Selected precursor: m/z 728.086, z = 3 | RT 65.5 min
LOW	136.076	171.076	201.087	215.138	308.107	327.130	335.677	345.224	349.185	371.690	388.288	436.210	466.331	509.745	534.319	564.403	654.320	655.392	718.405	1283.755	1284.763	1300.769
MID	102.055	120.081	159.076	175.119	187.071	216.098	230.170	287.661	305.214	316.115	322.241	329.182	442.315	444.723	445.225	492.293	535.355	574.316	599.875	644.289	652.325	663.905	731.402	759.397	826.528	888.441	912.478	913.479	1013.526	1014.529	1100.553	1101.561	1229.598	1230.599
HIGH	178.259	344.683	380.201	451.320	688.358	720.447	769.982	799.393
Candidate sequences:
1. DAESQLVLQEWK[TMTpro]K[TMTpro] (high)
PTMs: a TMTpro tag on K12 and a TMTpro tag on K13; Bonds covered: 10 of 12; Residues whose order the peaks leave open: D1-A2, S4-Q5
Matched peaks:
  451.320 y_1 +K[TMTpro]
  442.315 y_2²⁺ +K[TMTpro]
  535.355 y_3²⁺ +W
  599.875 y_4²⁺ +E
  663.905 y_5²⁺ +Q
  720.447 y_6²⁺ +L
  769.982 y_7²⁺ +V
  826.528 y_8²⁺ +L
  187.071 b_2 +DA
  316.115 b_3 +E
  644.289 b_6 +SQL
  655.392 y_5-NH3²⁺
  159.076 a_2
  329.182 int SQL
  102.055 immonium E
  305.214 tag ion

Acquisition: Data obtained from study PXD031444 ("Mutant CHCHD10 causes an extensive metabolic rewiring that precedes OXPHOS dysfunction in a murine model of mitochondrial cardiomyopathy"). Sample species: Mus musculus. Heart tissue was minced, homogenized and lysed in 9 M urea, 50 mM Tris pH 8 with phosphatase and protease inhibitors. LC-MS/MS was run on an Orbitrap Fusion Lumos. Recorded for this sample: material: heart. Cleaved with trypsin. MS/MS on Orbitrap Fusion Lumos, fragmentation by HCD.